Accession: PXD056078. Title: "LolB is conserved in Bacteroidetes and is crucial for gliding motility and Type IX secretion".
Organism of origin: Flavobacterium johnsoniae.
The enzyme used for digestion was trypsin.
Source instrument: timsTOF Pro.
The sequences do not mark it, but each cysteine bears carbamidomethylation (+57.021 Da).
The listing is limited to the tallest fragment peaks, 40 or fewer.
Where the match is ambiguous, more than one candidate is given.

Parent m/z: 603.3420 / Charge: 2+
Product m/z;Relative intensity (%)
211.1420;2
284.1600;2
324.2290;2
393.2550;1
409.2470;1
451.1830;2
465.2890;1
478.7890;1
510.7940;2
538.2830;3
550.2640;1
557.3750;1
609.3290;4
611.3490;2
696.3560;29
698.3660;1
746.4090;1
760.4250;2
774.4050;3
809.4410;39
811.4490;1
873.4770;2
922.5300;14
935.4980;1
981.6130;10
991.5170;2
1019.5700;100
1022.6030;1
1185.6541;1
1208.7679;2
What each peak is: 409.2470 = y3 +YVK, 538.2830 = y4 +E, 609.3290 = y5 +A, 696.3560 = y6 +S, 809.4410 = y7 +I, 922.5300 = y8 +L, 1019.5700 = y9 +P, 284.1600 = b3 +SVP, 211.1420 = int. PL, 324.2290 = int. PLI, 451.1830 = int. SAEY
Candidate peptides:
- SVPLISAEYVK (prob. 0.99)
Molecular formula: C56H92N12O17 | Theoretical neutral mass: 1204.6703 Da | Cleavages seen: 7 of 10 | Protein match: Hypothetical lipoprotein (Fjoh_1697, A5FJ97) | Position in protein: 130-140 | Residues whose order the peaks leave open: S1-V2, Y9-K11